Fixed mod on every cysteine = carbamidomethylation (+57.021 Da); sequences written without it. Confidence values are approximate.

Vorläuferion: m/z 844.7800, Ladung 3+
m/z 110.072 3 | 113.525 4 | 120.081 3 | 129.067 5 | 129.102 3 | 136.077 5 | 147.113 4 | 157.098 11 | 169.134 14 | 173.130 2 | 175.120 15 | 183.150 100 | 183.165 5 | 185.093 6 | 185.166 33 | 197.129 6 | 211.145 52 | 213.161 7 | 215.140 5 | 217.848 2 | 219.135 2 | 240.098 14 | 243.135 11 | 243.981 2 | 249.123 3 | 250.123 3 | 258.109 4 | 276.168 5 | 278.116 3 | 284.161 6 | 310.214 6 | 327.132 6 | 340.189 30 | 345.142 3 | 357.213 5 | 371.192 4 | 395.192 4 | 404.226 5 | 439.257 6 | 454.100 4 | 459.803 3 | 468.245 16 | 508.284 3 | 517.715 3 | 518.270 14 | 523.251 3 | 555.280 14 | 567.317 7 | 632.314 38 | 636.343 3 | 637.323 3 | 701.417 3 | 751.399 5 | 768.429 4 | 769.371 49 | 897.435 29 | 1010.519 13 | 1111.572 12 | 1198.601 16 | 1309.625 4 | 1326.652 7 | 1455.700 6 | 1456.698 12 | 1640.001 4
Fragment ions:
769.371,y6
632.314,y5
185.166,a2
340.189,int. PLE
897.435,y7
1198.601,y10
468.245,int. PLEQ
175.120,y1
518.270,y4
555.280,int. PLEQS
1010.519,y8
1111.572,y9
1456.698,y12 isotope
213.161,b2
1326.652,y11
567.317,int. PVLEQ
439.257,int. VPLE
1455.700,y12
310.214,b3
284.161,int. SPV
327.132,int. EQS-H2O
404.226,y3
276.168,y2
1309.625,y11-NH3
371.192,int. LEQ
110.072,immonium H
345.142,int. EQS
Candidates, best first:
  LVPLEQSPVLEQSTLQHNNQTR with an M+1 precursor, probability 85%
  LVPLEQ(deam)SPVLEQSTLQHNNQTR, probability 5%
Calculated mass: 2530.3140 Da; Share of listed intensity explained: 53%; Species: Homo sapiens; Neutral mass: 2531.318 Da (M+1 peak)

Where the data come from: The sample derives from Homo sapiens. These are HCD spectra.